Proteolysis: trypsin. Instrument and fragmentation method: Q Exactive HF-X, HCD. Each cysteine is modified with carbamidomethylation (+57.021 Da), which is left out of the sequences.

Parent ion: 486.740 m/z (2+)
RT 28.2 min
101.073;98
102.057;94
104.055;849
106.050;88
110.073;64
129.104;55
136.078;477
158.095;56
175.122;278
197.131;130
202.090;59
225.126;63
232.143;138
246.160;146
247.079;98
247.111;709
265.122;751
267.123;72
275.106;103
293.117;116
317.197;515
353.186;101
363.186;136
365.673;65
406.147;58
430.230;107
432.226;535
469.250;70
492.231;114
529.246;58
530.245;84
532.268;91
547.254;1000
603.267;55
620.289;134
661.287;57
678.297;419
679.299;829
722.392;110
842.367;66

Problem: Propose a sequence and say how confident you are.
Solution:
* (pyro)-QLQQEMGR, 0.99

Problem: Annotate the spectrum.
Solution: [(101.073, "imm Q"), (102.057, "imm E"), (104.055, "imm M"), (158.095, "y1-NH3"), (175.122, "y1"), (197.131, "a2"), (225.126, "b2"), (232.143, "y2"), (353.186, "b3"), (363.186, "y3"), (365.673, "y6-H2O++"), (492.231, "y4"), (603.267, "y5-NH3"), (620.289, "y5")]
Likely co-fragmented peptide: EYMDDAAR (2+, m/z 485.71): y2 246.160, b2 293.117, y3 317.197, y4 432.226, y5 547.254, y6 678.297